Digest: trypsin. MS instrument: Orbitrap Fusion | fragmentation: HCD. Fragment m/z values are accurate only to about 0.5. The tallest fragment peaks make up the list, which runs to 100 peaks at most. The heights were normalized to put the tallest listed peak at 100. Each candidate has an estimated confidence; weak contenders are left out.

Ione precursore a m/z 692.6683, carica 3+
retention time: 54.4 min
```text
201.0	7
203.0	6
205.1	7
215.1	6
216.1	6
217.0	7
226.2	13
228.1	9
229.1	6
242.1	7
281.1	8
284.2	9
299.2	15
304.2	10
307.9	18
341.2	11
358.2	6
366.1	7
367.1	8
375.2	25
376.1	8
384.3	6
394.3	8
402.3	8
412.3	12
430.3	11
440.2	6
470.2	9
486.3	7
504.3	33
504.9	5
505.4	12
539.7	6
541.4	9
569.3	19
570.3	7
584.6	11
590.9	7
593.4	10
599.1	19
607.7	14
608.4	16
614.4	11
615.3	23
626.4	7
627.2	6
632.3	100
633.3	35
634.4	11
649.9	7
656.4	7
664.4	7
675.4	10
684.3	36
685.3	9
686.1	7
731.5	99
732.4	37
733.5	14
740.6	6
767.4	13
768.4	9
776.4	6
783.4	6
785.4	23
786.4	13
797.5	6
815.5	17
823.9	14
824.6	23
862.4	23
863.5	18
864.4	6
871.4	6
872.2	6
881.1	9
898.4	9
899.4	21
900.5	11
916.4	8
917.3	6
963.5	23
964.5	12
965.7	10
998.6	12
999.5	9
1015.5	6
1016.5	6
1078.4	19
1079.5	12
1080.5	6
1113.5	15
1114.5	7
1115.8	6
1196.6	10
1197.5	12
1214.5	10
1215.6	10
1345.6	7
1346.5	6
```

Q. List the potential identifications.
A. GASTLPKDEVDTMVQEAER, probability 0.99

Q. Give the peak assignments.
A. 632.3 is y5+, 731.5 is y6+, 732.4 is y6+ isotope, 633.3 is y5+ isotope, 504.3 is y4+, 375.2 is y3+, 615.3 is y5-NH3+, 963.5 is y8+, 862.4 is y7+, 899.4 is b9+, 1078.4 is y9+, 299.2 is b4-H2O+, 1113.5 is b11+, 823.9 is y14++, 607.7 is b12++, 1079.5 is y9+ isotope, 998.6 is b10+, 964.5 is y8+ isotope, 412.3 is b5-H2O+, 430.3 is b5+, 900.5 is b9+ isotope, 1214.5 is b12+, 304.2 is y2+, 1215.6 is b12+ isotope, 999.5 is b10+ isotope, 376.1 is y3+ isotope, 402.3 is a5+, 1114.5 is b11+ isotope, 1345.6 is b13+, 486.3 is y4-H2O+, 664.4 is b13-H2O++, 216.1 is b3+, 358.2 is y3-NH3+, 539.7 is y9++, 1346.5 is b13+ isotope